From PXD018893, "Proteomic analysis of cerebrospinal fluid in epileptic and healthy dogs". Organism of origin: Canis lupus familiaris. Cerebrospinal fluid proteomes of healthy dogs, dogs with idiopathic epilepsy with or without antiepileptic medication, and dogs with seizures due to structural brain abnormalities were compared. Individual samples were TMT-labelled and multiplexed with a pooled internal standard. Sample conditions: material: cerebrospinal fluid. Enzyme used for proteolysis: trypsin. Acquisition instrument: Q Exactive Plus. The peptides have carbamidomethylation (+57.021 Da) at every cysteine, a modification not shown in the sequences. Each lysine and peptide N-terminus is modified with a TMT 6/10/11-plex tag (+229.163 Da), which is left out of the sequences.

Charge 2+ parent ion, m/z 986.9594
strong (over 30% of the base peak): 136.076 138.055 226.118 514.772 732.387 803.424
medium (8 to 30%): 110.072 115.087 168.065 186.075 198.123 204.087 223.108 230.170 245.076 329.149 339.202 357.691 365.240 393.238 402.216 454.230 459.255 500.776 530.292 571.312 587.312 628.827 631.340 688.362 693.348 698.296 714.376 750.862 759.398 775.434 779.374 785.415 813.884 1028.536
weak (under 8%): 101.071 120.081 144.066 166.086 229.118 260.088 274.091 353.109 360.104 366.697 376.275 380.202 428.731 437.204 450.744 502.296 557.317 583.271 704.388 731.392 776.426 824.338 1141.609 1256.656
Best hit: YHTTAPQLDEDGSYF
Certainty: 0.99
Modifications: only the fixed ones
Chemical formula: C86[13C]4H126N19[15N]O30
Monoisotopic mass: 1971.9053 Da
Error: -0.5 ppm
Precursor neutral mass: 1971.904 Da
Peaks accounted for: 101.07 (imm(Q)); 110.07 (imm(H)); 120.08 (imm(F)); 136.08 (imm(Y)); 166.09 (y1); 198.12 (int PQ-CO); 226.12 (int PQ); 229.12 (int LD); 230.17 (tag ion); 245.08 (int DE); 260.09 (int DGS); 329.15 (y2); 339.20 (int PQL); 360.10 (int DED); 365.24 (a1); 393.24 (b1); 454.23 (int PQLD); 502.30 (a2); 514.77 (b7++); 530.29 (b2); 571.31 (b8++); 583.27 (int PQLDE); 628.83 (b9++); 631.34 (b3); 693.35 (b10++); 698.30 (int PQLDED); 704.39 (a4); 714.38 (b4-H2O); 732.39 (b4); 750.86 (b11++); 775.43 (a5); 779.37 (b12++); 785.42 (b5-H2O); 803.42 (b5); 813.88 (b13-H2O++); 1028.54 (b7); 1256.66 (b9)